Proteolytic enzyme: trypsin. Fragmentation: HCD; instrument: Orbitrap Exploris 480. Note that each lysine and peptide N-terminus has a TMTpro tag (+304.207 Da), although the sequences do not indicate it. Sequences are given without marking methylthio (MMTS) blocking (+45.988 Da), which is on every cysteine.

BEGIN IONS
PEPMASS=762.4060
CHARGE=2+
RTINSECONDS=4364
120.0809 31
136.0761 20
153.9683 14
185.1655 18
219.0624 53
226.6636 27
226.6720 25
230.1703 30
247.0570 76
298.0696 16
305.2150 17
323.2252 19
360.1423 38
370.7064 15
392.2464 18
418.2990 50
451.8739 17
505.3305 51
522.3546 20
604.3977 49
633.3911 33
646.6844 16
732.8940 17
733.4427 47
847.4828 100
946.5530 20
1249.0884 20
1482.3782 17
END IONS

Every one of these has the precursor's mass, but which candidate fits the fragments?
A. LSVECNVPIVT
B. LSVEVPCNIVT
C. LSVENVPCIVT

Answer: C
A count of matched b and y ions gives 4 for A, 4 for B and 6 for C.

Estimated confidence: very strong
Peak labels: 847.4828 is b5, 505.3305 is b2, 418.2990 is b1, 604.3977 is b3, 733.4427 is b4, 360.1423 is int PCI, 946.5530 is b6, 305.2150 is whole tag